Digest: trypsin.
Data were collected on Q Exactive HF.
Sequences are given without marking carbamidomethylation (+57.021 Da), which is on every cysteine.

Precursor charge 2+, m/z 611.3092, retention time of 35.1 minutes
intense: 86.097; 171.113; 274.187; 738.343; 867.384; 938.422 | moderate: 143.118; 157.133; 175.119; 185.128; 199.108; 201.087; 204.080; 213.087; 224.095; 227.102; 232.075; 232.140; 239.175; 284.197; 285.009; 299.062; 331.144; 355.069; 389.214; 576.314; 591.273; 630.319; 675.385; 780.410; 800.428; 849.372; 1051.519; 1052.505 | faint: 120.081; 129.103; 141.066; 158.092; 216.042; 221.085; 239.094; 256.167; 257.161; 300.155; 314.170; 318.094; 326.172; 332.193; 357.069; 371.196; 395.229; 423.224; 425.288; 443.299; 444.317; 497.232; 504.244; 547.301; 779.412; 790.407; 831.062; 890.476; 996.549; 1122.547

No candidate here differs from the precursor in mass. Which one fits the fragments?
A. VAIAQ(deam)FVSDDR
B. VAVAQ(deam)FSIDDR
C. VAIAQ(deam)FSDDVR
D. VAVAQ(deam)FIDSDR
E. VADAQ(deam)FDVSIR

C fits best. The b and y ion matches total 9 for A, 4 for B, 11 for C, 4 for D and 4 for E.

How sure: secure
Marked peaks: 938.422 = y(8), 274.187 = y(2), 86.097 = immonium L/I, 867.384 = y(7), 738.343 = y(6), 171.113 = b(2), 143.118 = a(2), 591.273 = y(5), 185.128 = int(AI), 157.133 = int(AI-CO), 284.197 = b(3), 175.119 = y(1), 389.214 = y(3), 849.372 = y(7)-H2O, 201.087 = int(AQ(deam)), 314.170 = int(IAQ(deam)), 256.167 = int(AIA), 120.081 = immonium F, 1122.547 = y(10), 504.244 = y(4), 158.092 = y(1)-NH3, 257.161 = y(2)-NH3, 318.094 = int(SDD)